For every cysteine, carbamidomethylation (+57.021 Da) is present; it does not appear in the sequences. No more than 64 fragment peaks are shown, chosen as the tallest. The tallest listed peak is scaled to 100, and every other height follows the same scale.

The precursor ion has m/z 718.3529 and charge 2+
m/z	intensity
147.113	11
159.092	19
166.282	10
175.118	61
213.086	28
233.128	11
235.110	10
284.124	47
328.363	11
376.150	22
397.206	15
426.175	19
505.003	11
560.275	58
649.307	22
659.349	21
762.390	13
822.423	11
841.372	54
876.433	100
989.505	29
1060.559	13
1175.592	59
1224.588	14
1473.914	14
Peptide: YPDAINLCNSIR 99%
Mods: only the fixed ones
Precursor error: -0.9 ppm
Intensity explained: 70%
Cleavages seen: 7 of 11
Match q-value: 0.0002
From protein: RRM domain-containing protein (CELE_W05F2.6, Q9TYT7)
Species: Caenorhabditis elegans
Neutral mass: 1434.691 Da
Residues whose order the peaks leave open: Y1-P2, C8-I11
Fragment assignments: y1 175.12; int PD 213.09; a2 233.13; int PDA 284.12; b3 376.15; int PDAI 397.21; b5 560.28; y5 649.31; y6 762.39; y7 876.43; y8 989.51; y9 1060.56; y10 1175.59

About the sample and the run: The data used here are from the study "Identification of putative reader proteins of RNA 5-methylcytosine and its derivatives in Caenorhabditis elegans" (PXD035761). This sample is of Caenorhabditis elegans origin. Experimental condition: material: whole worm lysate, RNA bait pulldown; time: gravid adult; medium: NGM plates with E. coli HB101. Digestion of the proteins employed trypsin. For these measurements the instrument was Q Exactive. Note that fragments of known charge are reported as if singly charged.